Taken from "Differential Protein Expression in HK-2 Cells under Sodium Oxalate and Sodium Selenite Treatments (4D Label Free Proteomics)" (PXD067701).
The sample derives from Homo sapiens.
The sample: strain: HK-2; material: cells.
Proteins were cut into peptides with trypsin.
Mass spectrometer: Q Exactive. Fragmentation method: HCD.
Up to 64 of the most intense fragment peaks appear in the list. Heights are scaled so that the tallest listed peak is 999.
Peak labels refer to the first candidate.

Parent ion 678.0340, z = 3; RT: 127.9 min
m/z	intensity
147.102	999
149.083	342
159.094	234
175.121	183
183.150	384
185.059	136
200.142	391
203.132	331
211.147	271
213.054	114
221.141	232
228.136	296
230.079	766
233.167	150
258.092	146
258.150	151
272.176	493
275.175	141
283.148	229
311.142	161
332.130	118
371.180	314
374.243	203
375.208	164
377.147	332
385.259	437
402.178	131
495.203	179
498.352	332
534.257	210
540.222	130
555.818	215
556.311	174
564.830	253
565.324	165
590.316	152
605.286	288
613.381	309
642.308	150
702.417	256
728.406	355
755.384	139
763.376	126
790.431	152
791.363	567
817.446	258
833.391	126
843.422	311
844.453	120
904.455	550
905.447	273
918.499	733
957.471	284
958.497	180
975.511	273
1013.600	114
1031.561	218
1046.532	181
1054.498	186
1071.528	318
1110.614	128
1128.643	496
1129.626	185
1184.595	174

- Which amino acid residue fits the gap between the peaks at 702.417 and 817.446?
  The step is 115.029; aspartate (D) has residue mass 115.027 and matches it.

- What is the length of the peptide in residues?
  17 amino acid residues.

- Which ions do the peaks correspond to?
  275.175 is y2; 374.243 is y3; 702.417 is y6; 817.446 is y7; 918.499 is y8; 1031.561 is y9; 1128.643 is y10; 564.830 is y10 2+; 605.286 is b5; 791.363 is b6; 904.455 is b7; 258.150 is y2-NH3; 1110.614 is y10-H2O; 555.818 is y10-H2O 2+; 556.311 is y10-NH3 2+; 371.180 is PC(+57.02)I internal; 159.094 is imm(W)

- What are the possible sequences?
  APC(+57.02)IYWLPLTDSQIVQK
Reliability: secure, 99%
Also possible: nothing close

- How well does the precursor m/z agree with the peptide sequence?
  Referenced to the computed m/z of 678.0239, the error is +14.9 ppm.

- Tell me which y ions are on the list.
  y2, y3, y6, y7, y8, y9 and y10.